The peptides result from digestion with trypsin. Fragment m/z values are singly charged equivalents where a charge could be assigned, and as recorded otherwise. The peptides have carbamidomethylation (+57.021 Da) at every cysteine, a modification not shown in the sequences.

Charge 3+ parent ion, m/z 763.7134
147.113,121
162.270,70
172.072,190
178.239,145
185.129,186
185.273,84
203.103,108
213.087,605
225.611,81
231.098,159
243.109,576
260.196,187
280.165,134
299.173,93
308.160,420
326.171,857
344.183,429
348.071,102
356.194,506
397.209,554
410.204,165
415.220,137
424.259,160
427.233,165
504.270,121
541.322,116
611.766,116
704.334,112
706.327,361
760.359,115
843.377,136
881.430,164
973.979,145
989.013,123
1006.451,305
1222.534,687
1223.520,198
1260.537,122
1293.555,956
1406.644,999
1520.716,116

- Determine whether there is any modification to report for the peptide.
  Yep: deamidation on N17.

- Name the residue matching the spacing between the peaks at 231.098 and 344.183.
  Difference 113.085, in line with leucine or isoleucine (L/I) (residue mass 113.084).

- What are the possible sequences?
  ETIALGNAILASEYHSN[+0.9840]DEIK
Assignment confidence: very high
Runners-up: none in contention

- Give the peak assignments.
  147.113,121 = y(1)
162.270,70 = ?
172.072,190 = int. GN
178.239,145 = ?
185.129,186 = int. IA
185.273,84 = ?
203.103,108 = a(2)
213.087,605 = b(2)-H2O
225.611,81 = ?
231.098,159 = b(2)
243.109,576 = int. GNA
260.196,187 = y(2)
280.165,134 = ?
299.173,93 = int. NAI
308.160,420 = ?
326.171,857 = b(3)-H2O
344.183,429 = b(3)
348.071,102 = ?
356.194,506 = int. ALGN
397.209,554 = b(4)-H2O
410.204,165 = ?
415.220,137 = b(4)
424.259,160 = ?
427.233,165 = ?
504.270,121 = y(4)
541.322,116 = ?
611.766,116 = y(10)²⁺
704.334,112 = ?
706.327,361 = y(6)
760.359,115 = y(13)²⁺
843.377,136 = y(7)
881.430,164 = y(16)²⁺
973.979,145 = ?
989.013,123 = ?
1006.451,305 = y(8)
1222.534,687 = y(10)
1223.520,198 = ?
1260.537,122 = ?
1293.555,956 = y(11)
1406.644,999 = y(12)
1520.716,116 = ?

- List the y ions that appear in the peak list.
  y1, y2, y4, y6, y7, y8, y10, y11, y12, y13 and y16.

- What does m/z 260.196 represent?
  Peak at m/z 260.196, assigned y(2): the last 2 residues (IK), charge 1+.

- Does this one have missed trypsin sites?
  No missed cleavages.